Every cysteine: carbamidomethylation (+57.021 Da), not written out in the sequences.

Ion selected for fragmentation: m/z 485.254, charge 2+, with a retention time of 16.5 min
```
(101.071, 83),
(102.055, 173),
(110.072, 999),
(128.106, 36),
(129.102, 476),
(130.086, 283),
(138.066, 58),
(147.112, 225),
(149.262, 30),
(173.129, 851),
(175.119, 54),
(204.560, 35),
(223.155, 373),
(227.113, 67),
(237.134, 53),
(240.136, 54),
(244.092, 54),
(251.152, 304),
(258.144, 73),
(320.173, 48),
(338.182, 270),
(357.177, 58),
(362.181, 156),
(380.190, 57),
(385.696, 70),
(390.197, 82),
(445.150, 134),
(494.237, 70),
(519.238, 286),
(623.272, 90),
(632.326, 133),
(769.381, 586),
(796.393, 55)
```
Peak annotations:
ion	m/z
y1 +K	147.11
y3 +NE	390.20
y4 +E	519.24
y5 +I	632.33
y6 +H	769.38
b3 +TVH	338.18
y1-H2O	129.10
y1-NH3	130.09
y2-H2O	258.14
b3-H2O	320.17
a2	173.13
int. HI-CO	223.16
int. VH	237.13
int. EN	244.09
int. HI	251.15
int. IEN	357.18
int. HIE-H2O	362.18
int. HIE	380.19
int. HIEN	494.24
imm. E	102.06
imm. H	110.07
Proposed sequence: TVHIENEK
Reliability: 0.99
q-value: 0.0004 | Measured neutral mass: 968.493 Da | Order not fixed by the main ion series: T1-V2, N6-E7

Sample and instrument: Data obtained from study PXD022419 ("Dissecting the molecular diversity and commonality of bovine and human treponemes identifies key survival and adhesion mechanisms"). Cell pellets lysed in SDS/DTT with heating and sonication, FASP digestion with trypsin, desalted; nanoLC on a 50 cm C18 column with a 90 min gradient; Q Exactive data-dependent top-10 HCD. Sample details: material: cell pellet. For digestion, trypsin was used. The mass spectrometer used for acquisition was Q Exactive.